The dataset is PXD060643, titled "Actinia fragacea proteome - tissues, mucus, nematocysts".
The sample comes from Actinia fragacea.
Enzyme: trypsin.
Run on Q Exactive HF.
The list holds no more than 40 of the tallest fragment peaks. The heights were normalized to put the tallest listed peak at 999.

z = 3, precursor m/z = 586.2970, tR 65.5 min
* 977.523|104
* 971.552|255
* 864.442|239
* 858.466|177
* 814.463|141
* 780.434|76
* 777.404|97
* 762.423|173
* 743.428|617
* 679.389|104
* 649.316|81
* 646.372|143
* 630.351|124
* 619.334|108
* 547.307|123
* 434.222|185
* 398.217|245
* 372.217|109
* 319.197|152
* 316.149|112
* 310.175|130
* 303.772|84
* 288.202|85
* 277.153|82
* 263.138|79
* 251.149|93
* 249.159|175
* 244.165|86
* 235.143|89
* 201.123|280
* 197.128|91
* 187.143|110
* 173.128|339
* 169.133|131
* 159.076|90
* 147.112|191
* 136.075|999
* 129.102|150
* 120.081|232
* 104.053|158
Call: SDIYVAMLSSANSVTAK, confident
PTMs: none
Theoretical neutral mass: 1755.8713 Da
Intensity explained: 40%
Bond coverage: 8 of 16
Annotated peaks: imm. M = 104.053, y1-H2O = 129.102, imm. Y = 136.075, y1 = 147.112, y2-NH3 = 201.123, y6 2+ = 310.175, b3 = 316.149, y3 = 319.197, y6 = 619.334, b6 = 649.316, y8 = 777.404, y9 = 864.442, y10 = 977.523